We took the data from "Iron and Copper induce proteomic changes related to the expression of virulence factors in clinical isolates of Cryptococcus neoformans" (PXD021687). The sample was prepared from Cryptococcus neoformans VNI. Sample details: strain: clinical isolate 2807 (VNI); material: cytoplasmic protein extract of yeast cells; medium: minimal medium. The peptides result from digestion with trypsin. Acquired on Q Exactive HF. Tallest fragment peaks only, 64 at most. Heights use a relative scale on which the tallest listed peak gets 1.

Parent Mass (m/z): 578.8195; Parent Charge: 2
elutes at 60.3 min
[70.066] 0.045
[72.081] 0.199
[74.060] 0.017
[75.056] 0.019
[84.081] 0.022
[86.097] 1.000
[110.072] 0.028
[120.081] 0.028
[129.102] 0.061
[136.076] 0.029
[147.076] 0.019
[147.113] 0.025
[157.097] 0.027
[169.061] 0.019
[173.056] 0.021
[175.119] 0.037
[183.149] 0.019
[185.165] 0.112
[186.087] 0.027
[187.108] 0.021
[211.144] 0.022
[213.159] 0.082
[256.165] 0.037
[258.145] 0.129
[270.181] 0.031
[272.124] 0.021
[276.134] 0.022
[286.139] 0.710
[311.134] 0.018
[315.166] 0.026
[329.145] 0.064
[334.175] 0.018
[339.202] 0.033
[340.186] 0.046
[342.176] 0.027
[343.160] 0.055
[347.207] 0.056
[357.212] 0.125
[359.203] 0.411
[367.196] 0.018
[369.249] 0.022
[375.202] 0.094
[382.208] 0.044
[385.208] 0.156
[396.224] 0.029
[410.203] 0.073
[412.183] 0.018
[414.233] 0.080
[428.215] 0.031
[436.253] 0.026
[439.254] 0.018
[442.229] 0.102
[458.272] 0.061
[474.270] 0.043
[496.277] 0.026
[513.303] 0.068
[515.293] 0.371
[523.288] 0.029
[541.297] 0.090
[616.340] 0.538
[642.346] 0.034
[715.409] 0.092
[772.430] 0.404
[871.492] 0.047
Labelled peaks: 175.119 -> y1 +R, 359.203 -> y3 +PS, 458.272 -> y4 +V, 515.293 -> y5 +G, 616.340 -> y6 +T, 715.409 -> y7 +V, 772.430 -> y8 +G, 871.492 -> y9 +V, 436.253 -> y9^2+, 173.056 -> b2 +GD, 286.139 -> b3 +I, 385.208 -> b4 +V, 442.229 -> b5 +G, 541.297 -> b6 +V, 642.346 -> b7 +T, 342.176 -> y3-17, 367.196 -> b4-18, 523.288 -> b6-18, 258.145 -> a3, 357.212 -> a4, 414.233 -> a5, 513.303 -> a6, 129.102 -> int. VG-28, 157.097 -> int. VG, 185.165 -> int. IV-28, 213.159 -> int. IV, 256.165 -> int. VGV, 270.181 -> int. IVG, 315.166 -> int. GVTG, 369.249 -> int. IVGV, 70.066 -> P immonium, 72.081 -> V immonium, 74.060 -> T immonium, 86.097 -> L/I immonium
Proposed sequence: GDIVGVTGVPSR
Confidence: very high, 99%
Elemental formula: C49H85N15O17
Calculated monoisotopic mass: 1155.6248 Da
Explained intensity: 84%
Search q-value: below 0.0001
Source protein: Lysine--tRNA ligase (CNAG_04179, J9VU49)
Measured neutral mass: 1155.624 Da
Residues whose order the peaks leave open: G1-D2, P10-S11